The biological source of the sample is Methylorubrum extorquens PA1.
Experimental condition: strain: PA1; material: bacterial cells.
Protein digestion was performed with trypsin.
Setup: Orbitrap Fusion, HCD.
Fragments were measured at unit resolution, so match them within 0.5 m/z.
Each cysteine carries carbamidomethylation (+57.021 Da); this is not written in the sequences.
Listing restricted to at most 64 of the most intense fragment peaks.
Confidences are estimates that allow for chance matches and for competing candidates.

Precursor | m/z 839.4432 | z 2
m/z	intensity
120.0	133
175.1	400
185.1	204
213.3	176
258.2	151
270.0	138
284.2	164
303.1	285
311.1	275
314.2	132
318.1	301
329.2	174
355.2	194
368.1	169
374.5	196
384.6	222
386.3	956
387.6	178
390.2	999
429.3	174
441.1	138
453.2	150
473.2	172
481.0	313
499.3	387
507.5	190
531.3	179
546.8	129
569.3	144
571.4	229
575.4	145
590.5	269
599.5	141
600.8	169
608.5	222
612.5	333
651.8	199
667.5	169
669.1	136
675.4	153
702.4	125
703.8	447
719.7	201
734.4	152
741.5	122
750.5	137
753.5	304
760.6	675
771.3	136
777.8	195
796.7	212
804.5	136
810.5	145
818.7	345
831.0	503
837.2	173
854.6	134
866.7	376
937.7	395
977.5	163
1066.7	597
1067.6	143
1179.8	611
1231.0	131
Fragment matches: {"y(1)": 175.1, "y(2)": 303.1, "b(3)": 329.2, "b(4)-H2O": 368.1, "y(3)": 374.5, "b(4)": 386.3, "y(4)": 473.2, "b(5)": 499.3, "y(10)++": 590.5, "b(6)": 612.5, "y(12)++": 675.4, "y(6) or y(13)++": 703.8, "b(7)": 741.5, "y(14)++": 760.6, "y(7)": 866.7, "y(8)": 937.7, "y(9)": 1066.7, "y(9) M+1": 1067.6, "y(10)": 1179.8}
Putative IDs:
- [+43.0058]-DLGGLIEAYTEVAKR	75%
Observed mass: 1676.872 Da